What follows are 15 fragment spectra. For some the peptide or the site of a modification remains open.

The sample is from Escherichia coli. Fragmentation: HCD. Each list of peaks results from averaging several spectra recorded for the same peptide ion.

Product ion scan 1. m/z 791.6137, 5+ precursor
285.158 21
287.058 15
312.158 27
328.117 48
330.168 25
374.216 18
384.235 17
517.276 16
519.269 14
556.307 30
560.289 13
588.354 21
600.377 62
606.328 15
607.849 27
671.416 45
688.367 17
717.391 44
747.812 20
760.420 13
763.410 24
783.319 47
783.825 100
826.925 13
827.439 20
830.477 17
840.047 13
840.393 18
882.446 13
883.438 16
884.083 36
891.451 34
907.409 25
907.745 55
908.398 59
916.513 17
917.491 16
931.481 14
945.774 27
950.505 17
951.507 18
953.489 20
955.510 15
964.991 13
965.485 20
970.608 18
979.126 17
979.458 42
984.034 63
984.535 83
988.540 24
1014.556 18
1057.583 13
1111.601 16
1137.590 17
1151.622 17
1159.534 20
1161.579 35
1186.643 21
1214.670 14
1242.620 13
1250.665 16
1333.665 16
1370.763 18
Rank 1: ELGHVTLRFDGLNEAEFPGTVHVAGPVPDDIAPGSVLK, 0.60; or other, 0.40
Peak assignments:
y6: 600.38
y7: 671.42
y10: 1014.56
y11: 1111.60
y11++: 556.31
y23++: 1151.62
b15++: 826.93
b16++: 891.45
b17++: 964.99
y8-NH3++: 384.24
b16-H2O++: 882.45
b15++ 13C: 827.44
b17++ 13C: 965.49

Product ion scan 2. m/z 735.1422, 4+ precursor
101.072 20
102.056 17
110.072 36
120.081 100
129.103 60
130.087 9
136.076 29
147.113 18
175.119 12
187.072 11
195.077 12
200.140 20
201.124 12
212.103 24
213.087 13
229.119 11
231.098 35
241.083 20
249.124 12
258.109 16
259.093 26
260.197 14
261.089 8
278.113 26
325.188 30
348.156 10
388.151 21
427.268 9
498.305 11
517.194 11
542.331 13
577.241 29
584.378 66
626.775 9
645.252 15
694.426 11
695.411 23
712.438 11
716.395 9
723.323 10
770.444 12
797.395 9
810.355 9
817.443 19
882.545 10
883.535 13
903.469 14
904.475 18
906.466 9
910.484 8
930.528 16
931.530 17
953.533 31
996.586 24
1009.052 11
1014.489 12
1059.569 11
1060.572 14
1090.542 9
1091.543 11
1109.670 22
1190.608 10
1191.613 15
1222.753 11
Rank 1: EEFEAGIKQPFSNTHLINGIQPNLLK, 0.90
Mods: none
Chemical formula: C133H209N35O40
Calculated monoisotopic mass: 2936.5396 Da
Intensity explained: 60%
Protein's organism: Escherichia coli
Peak assignments:
y1: 147.11
y2: 260.20
y5: 584.38
y6: 712.44
y8: 882.55
y9: 996.59
y10: 1109.67
y11: 1222.75
y17++: 953.53
b2: 259.09
y1-H2O: 129.10
y1-NH3: 130.09
y6-NH3: 695.41
y18-NH3++: 1009.05
b2-H2O: 241.08
b3-H2O: 388.15
b4-H2O: 517.19
b6-H2O: 645.25
b9-H2O: 1014.49
a1: 102.06
a2: 231.10
internal PN: 212.10
internal EAG: 258.11
internal PNL: 325.19
internal FEA: 348.16
internal GIKQ: 427.27
imm. Q: 101.07
imm. H: 110.07
imm. F: 120.08

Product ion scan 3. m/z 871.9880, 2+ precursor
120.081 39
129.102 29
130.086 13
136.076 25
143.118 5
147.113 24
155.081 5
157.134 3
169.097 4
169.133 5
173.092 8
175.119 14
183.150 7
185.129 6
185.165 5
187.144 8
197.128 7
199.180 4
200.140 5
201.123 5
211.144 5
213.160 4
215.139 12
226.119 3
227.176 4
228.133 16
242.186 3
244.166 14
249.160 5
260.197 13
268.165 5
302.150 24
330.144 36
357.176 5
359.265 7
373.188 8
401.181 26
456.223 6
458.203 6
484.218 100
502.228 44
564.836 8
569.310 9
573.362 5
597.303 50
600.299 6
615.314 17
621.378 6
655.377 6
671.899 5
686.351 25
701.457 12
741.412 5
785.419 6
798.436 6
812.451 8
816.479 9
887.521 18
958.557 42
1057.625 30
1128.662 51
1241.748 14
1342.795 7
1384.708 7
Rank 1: E(pyro)AFATIAVAADKVDVLK, 0.99
Mods: cyclisation to pyroglutamate on E1
Chemical formula: C80H131N19O24
Calculated monoisotopic mass: 1741.9614 Da
Intensity explained: 81%
Protein's organism: Escherichia coli
Peak assignments:
y1: 147.11
y2: 260.20
y3: 359.27
y5: 573.36
y6: 701.46
y7: 816.48
y8: 887.52
y9: 958.56
y10: 1057.63
y11: 1128.66
y11++: 564.84
y12: 1241.75
y12++: 621.38
y13: 1342.80
y13++: 671.90
b3: 330.14
b4: 401.18
b5: 502.23
b6: 615.31
b7: 686.35
b8: 785.42
b14: 1384.71
y1-H2O: 129.10
y1-NH3: 130.09
y2-H2O: 242.19
b5-H2O: 484.22
b6-H2O: 597.30
a2: 155.08
a3: 302.15
a4: 373.19
internal IA-CO: 157.13
internal AT: 173.09
internal IA: 185.13
internal VL-CO: 185.17
internal TI-CO: 187.14
internal TI-H2O: 197.13
internal VL: 213.16
internal TI: 215.14
internal VAAD: 357.18
imm. F: 120.08

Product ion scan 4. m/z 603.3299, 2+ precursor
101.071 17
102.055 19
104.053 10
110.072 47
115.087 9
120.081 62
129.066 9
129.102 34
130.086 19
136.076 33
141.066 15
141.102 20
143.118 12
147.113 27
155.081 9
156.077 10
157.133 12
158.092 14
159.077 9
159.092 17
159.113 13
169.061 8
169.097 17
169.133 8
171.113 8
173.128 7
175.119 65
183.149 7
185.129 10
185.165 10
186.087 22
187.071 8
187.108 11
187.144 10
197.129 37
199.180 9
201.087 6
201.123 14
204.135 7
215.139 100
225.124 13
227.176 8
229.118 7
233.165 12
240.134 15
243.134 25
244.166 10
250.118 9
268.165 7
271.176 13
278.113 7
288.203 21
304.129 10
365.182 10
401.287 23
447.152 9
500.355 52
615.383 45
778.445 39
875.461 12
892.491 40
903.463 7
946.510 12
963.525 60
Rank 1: ELANYDVILR, 0.99
Mods: none
Chemical formula: C54H88N14O17
Calculated monoisotopic mass: 1204.6452 Da
Intensity explained: 52%
Protein's organism: Escherichia coli
Peak assignments:
y1: 175.12
y2: 288.20
y3: 401.29
y4: 500.36
y5: 615.38
y6: 778.45
y7: 892.49
y8: 963.53
b2: 243.13
y1-NH3: 158.09
y2-NH3: 271.18
y7-NH3: 875.46
b2-H2O: 225.12
a1: 102.06
a2: 215.14
internal LA-CO: 157.13
internal LA: 185.13
internal AN: 186.09
internal IL-CO: 199.18
internal IL: 227.18
internal NY-CO: 250.12
internal NY: 278.11
imm. Y: 136.08

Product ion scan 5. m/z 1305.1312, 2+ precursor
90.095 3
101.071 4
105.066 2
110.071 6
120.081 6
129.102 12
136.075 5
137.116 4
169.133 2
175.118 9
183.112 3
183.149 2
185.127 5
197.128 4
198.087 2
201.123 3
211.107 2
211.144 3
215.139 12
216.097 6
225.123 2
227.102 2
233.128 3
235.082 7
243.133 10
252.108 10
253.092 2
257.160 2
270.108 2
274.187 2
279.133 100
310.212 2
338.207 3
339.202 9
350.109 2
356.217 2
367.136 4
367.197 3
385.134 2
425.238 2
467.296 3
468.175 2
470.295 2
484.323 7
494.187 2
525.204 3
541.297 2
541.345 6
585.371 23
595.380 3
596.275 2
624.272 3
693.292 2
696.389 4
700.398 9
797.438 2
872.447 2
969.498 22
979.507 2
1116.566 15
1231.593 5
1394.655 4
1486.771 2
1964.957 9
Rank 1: EMEVRELLSQYDFPGDDTPIVR, 0.99
Mods: none
Chemical formula: C114H177N29O39S
Calculated monoisotopic mass: 2608.2479 Da
Intensity explained: 35%
Peak assignments:
y1: 175.12
y2: 274.19
y4: 484.32
y5: 585.37
y6: 700.40
y8: 872.45
y9: 969.50
y10: 1116.57
y11: 1231.59
y12: 1394.66
y17: 1964.96
y2-NH3: 257.16
y4-NH3: 467.30
internal PGD: 270.11
internal PIV: 310.21
internal ELL-H2O: 338.21
internal ELL: 356.22
internal PGDD: 385.13
internal SQYD: 494.19
imm. Q: 101.07
imm. F: 120.08
imm. Y: 136.08

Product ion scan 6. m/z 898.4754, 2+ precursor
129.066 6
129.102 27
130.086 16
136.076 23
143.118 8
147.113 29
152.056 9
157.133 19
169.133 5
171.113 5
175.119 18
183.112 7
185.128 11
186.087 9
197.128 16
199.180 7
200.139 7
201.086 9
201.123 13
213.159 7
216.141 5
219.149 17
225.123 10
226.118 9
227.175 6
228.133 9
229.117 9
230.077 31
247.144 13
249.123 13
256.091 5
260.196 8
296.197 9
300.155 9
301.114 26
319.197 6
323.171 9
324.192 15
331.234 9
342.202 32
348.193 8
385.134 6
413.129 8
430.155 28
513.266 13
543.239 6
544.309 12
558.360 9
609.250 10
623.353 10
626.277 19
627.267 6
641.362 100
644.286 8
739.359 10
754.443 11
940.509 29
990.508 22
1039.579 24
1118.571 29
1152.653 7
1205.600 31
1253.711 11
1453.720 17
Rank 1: DNAEITIVGELPPQTAK, 0.99
Mods: none
Chemical formula: C78H130N20O28
Calculated monoisotopic mass: 1794.9363 Da
Intensity explained: 53%
Protein's organism: Escherichia coli
Peak assignments:
y1: 147.11
y3: 319.20
y5: 544.31
y6: 641.36
y7: 754.44
y9: 940.51
y10: 1039.58
y11: 1152.65
y12: 1253.71
b2: 230.08
b3: 301.11
b4: 430.16
b5: 543.24
b6: 644.29
y1-H2O: 129.10
y1-NH3: 130.09
y2-H2O: 200.14
y2-NH3: 201.12
y6-H2O: 623.35
b4-NH3: 413.13
b6-H2O: 626.28
b6-NH3: 627.27
b7-H2O: 739.36
internal NA: 186.09
internal AE: 201.09
internal IV: 213.16
internal PQ: 226.12
internal GEL: 300.16
internal PPQ: 323.17

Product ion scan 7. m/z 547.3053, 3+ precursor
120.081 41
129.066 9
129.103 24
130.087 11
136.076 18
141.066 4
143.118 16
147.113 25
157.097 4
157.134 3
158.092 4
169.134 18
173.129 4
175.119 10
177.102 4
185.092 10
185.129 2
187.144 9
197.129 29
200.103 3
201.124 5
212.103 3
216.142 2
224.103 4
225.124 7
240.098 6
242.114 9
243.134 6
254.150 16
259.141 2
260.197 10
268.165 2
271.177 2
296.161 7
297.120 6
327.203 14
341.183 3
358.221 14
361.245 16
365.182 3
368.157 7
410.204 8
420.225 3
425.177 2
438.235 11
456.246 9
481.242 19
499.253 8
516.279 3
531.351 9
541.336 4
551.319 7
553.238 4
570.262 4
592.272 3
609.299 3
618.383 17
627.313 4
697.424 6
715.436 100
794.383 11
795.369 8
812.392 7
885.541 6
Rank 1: EIANAQQGLPSGITLK, 0.99
Mods: none
Chemical formula: C71H122N20O24
Calculated monoisotopic mass: 1638.8941 Da
Intensity explained: 57%
Protein's organism: Escherichia coli
Peak assignments:
y1: 147.11
y2: 260.20
y3: 361.25
y5: 531.35
y6: 618.38
y7: 715.44
y7++: 358.22
y9: 885.54
b2: 243.13
b5: 499.25
b6: 627.31
b8: 812.39
y1-H2O: 129.10
y1-NH3: 130.09
y7-H2O: 697.42
b2-H2O: 225.12
b3-H2O: 296.16
b4-H2O: 410.20
b5-H2O: 481.24
b6-H2O: 609.30
b8-H2O: 794.38
b8-NH3: 795.37
internal PS-CO: 157.10
internal IA-CO: 157.13
internal PS: 185.09
internal IA: 185.13
internal AQ: 200.10
internal PSG-H2O: 224.10
internal PSG: 242.11
internal GLP: 268.17
internal PSGIT: 456.25

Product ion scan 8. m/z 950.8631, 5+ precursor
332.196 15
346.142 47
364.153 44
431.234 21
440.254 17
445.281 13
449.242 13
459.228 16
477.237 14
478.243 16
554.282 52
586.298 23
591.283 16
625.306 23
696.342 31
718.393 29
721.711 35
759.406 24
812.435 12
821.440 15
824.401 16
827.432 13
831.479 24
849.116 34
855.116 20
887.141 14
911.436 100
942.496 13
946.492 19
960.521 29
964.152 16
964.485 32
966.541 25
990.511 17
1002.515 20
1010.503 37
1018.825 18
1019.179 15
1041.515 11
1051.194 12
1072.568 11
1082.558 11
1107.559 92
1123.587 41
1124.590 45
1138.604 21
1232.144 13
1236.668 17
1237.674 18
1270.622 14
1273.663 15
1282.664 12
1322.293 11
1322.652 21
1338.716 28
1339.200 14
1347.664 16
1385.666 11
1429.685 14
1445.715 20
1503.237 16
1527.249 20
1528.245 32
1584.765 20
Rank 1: ESFINPVTNNTIFIHYIGPTKPWHDWAWDYPVSQAFMEAK, 0.90
Mods: none
Chemical formula: C225H313N53O60S
Calculated monoisotopic mass: 4749.2791 Da
Intensity explained: 36%
Peak assignments:
y5: 625.31
y6: 696.34
y7: 824.40
y8: 911.44
y9: 1010.50
y10: 1107.56
y10++: 554.28
y11: 1270.62
b3: 364.15
b4: 477.24
b5: 591.28
b3-H2O: 346.14
b4-H2O: 459.23
a4: 449.24
internal YIGP: 431.23

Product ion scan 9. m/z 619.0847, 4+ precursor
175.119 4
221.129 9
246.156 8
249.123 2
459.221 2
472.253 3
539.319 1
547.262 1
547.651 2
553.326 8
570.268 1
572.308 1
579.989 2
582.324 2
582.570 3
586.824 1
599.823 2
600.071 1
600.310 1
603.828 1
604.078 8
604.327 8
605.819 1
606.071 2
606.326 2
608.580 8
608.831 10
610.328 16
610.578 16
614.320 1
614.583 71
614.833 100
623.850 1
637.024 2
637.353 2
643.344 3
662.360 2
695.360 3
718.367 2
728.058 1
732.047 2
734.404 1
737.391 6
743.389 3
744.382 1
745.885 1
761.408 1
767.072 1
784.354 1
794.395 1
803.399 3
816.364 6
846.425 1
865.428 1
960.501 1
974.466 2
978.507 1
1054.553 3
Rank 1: ENFRPGDRVRGVLYSVRPEAR, 0.90
Mods: none
Chemical formula: C107H173N37O31
Calculated monoisotopic mass: 2472.3098 Da
Intensity explained: 59%
Protein's organism: Escherichia coli
Peak assignments:
y1: 175.12
y2: 246.16
y4: 472.25
y11++: 623.85
y14+++: 553.33
b4: 547.26
b7: 816.36
b10++: 614.32
b19+++: 743.39
b20+++: 767.07
y8-NH3: 960.50
y10-NH3++: 586.82
precursor-H2O++++: 614.58
precursor-NH3++++: 614.83

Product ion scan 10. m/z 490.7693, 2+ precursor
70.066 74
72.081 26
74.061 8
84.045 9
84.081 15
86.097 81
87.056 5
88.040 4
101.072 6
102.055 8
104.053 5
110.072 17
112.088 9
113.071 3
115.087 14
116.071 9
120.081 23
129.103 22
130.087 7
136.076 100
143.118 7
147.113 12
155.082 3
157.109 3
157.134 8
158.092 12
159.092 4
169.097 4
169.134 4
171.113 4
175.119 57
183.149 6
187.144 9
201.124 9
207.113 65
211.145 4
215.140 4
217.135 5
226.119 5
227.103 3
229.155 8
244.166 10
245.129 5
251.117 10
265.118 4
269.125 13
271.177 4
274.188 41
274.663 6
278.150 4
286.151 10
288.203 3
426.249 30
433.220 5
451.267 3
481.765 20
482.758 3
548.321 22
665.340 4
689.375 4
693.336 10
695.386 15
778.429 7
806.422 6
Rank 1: ERFPYLR, 0.99
Mods: none
Chemical formula: C46H69N13O11
Calculated monoisotopic mass: 979.5240 Da
Intensity explained: 59%
Peak assignments:
y1: 175.12
y2: 288.20
y3: 451.27
y4: 548.32
y4++: 274.66
y5: 695.39
y6++: 426.25
b2: 286.15
b3: 433.22
b5: 693.34
b6: 806.42
y1-H2O: 157.11
y1-NH3: 158.09
y2-NH3: 271.18
b2-NH3: 269.13
a1: 102.06
a5: 665.34
a6: 778.43
precursor-H2O++: 481.77
internal FP-CO: 217.14
internal FP: 245.13
imm. P: 70.07
imm. E-H2O: 84.05
imm. L/I: 86.10
imm. R-NH3: 112.09
imm. F: 120.08
imm. Y: 136.08

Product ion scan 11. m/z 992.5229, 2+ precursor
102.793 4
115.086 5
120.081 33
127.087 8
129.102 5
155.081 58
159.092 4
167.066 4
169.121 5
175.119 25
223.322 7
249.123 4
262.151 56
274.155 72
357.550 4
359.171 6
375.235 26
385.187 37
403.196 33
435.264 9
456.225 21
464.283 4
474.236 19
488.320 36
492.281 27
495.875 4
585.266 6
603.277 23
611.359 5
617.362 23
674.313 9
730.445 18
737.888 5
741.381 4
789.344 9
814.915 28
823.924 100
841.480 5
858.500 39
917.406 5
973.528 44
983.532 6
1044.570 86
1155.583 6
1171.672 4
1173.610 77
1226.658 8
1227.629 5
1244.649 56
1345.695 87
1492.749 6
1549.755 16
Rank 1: E(pyro)LLPGFTAEADQLELLSR, 0.99
Mods: cyclisation to pyroglutamate on E1
Chemical formula: C89H142N22O29
Calculated monoisotopic mass: 1983.0313 Da
Intensity explained: 78%
Protein's organism: Escherichia coli
Peak assignments:
y1: 175.12
y2: 262.15
y3: 375.24
y4: 488.32
y5: 617.36
y6: 730.45
y7: 858.50
y8: 973.53
y9: 1044.57
y10: 1173.61
y11: 1244.65
y12: 1345.70
y15++: 823.92
b4: 435.26
b5: 492.28
y7-NH3: 841.48
y11-NH3: 1227.63
y13-H2O++: 737.89
y15-H2O++: 814.92
a5: 464.28
internal PG-CO: 127.09
internal PG: 155.08
internal FT: 249.12
internal PGFT: 403.20
internal PGFTA: 474.24
internal PGFTAE: 603.28
imm. F: 120.08

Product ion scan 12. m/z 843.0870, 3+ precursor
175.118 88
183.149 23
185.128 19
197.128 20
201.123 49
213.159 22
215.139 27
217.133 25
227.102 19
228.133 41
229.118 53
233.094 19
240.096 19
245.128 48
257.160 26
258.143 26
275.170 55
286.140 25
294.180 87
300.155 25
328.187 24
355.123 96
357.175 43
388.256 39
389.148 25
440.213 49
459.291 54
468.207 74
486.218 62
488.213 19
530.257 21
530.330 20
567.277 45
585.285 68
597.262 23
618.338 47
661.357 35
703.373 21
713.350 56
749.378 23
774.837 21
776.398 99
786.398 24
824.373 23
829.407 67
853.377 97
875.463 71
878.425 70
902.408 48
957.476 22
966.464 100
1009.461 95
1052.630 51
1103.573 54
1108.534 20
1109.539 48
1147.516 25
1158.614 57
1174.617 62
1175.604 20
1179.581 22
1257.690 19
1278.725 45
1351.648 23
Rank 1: DTSHGVGAQLPLTAAVMEMMQALR, 0.90
Mods: none
Chemical formula: C106H179N31O34S3
Calculated monoisotopic mass: 2526.2393 Da
Intensity explained: 26%
Protein's organism: Escherichia coli
Peak assignments:
y1: 175.12
y5: 618.34
y6: 749.38
y7: 878.43
y8: 1009.46
y9: 1108.53
y12: 1351.65
b6: 597.26
b9: 853.38
b10: 966.46
y18-NH3++: 957.48
y21-H2O++: 1103.57
internal VGA: 228.13

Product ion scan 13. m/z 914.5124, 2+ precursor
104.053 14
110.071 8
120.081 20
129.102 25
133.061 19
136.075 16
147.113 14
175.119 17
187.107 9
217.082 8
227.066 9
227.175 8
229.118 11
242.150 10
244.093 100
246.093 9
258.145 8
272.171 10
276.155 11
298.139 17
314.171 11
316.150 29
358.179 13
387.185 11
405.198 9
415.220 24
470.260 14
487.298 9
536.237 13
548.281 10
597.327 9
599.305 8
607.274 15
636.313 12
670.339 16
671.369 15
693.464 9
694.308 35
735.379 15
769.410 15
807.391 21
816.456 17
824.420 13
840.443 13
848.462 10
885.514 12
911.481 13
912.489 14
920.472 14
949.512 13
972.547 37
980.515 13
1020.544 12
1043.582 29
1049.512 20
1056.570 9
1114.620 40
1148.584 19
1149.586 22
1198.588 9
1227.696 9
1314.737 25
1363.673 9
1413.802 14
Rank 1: DSLVVSIAAGVTLDQLAR, 0.99
Mods: none
Chemical formula: C79H138N22O27
Calculated monoisotopic mass: 1827.0102 Da
Intensity explained: 28%
Protein's organism: Escherichia coli
Peak assignments:
y1: 175.12
y4: 487.30
y7: 816.46
y9: 972.55
y10: 1043.58
y11: 1114.62
y12: 1227.70
y13: 1314.74
y14: 1413.80
b3: 316.15
b4: 415.22
b3-H2O: 298.14
internal GVT: 258.15
internal LDQL: 470.26

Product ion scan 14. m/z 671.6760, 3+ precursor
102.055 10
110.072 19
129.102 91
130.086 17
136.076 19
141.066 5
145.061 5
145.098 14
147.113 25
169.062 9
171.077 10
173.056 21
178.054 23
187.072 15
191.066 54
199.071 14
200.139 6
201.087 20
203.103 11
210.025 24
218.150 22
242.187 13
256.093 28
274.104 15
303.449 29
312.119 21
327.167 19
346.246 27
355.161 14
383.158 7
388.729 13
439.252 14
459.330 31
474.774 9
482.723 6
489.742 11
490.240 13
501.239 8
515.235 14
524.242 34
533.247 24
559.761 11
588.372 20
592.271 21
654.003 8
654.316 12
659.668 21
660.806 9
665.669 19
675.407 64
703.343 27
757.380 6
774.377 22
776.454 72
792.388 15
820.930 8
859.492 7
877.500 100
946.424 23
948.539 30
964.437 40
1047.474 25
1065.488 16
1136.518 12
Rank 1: EGSVKGYAGDTATTSEIKAK, 0.99
Mods: none
Chemical formula: C85H141N23O33
Calculated monoisotopic mass: 2012.0062 Da
Intensity explained: 73%
Protein's organism: Escherichia coli
Peak assignments:
y1: 147.11
y2: 218.15
y3: 346.25
y4: 459.33
y5: 588.37
y6: 675.41
y7: 776.45
y7++: 388.73
y8: 877.50
y8++: 439.25
y9: 948.54
y9++: 474.77
y16++: 820.93
b2: 187.07
b3: 274.10
b8: 792.39
b10: 964.44
b10++: 482.72
b11: 1065.49
b11++: 533.25
b12: 1136.52
y1-H2O: 129.10
y1-NH3: 130.09
y2-H2O: 200.14
y8-H2O: 859.49
b2-H2O: 169.06
b3-H2O: 256.09
b4-H2O: 355.16
b7-H2O: 703.34
b8-H2O: 774.38
b10-H2O: 946.42
b11-H2O: 1047.47
b11-H2O++: 524.24
b12-H2O++: 559.76
b14-H2O++: 660.81
a1: 102.06
precursor-H2O+++: 665.67
internal GS: 145.06
internal GD: 173.06
internal TT: 203.10
internal IK: 242.19
imm. Y: 136.08

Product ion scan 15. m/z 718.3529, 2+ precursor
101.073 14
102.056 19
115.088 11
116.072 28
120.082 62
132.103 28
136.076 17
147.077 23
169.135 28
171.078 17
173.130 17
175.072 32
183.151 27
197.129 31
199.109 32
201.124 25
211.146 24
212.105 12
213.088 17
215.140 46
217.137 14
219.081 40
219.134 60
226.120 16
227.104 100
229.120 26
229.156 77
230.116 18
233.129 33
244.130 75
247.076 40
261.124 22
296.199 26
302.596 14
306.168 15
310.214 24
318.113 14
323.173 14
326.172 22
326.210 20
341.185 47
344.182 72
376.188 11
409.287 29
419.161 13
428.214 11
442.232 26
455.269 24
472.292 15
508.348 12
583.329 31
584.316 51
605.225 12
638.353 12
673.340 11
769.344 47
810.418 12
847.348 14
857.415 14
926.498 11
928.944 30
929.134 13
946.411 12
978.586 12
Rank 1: DMATGEIEVLASSL, 0.99
Mods: none
Chemical formula: C60H102N14O24S
Calculated monoisotopic mass: 1434.6912 Da
Intensity explained: 17%
Protein's organism: Escherichia coli
Peak assignments:
y1: 132.10
y2: 219.13
y3: 306.17
b2: 247.08
b3: 318.11
b4: 419.16
b6: 605.23
b8: 847.35
b9: 946.41
y2-H2O: 201.12
a2: 219.08
imm. E: 102.06